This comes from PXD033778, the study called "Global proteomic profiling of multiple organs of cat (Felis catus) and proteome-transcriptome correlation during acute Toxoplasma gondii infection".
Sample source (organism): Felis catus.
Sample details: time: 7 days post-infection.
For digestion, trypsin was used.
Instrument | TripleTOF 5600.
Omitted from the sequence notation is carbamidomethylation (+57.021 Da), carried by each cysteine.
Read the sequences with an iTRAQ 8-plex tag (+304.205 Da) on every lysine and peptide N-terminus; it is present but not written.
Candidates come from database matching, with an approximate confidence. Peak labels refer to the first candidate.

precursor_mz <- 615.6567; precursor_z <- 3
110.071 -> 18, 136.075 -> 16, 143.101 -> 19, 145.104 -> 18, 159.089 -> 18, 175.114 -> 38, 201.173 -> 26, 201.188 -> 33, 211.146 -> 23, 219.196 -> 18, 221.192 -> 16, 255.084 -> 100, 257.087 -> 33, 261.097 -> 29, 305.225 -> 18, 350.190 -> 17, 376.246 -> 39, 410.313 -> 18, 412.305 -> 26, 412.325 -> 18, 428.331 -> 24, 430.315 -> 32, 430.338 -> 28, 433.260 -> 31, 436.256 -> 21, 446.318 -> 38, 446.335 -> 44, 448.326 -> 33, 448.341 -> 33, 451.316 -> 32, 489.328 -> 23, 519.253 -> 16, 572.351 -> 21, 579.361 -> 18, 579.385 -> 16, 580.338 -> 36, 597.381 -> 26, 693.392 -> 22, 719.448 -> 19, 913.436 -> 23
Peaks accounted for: y4 at 519.253, b1 +M at 436.256, immonium Y at 136.075
Proposed peptide: MLAAYDLMIQESR
How sure: tentative
Other candidates: AGRVTGGCGHQRER - doubtful
Neutral mass: 1843.948 Da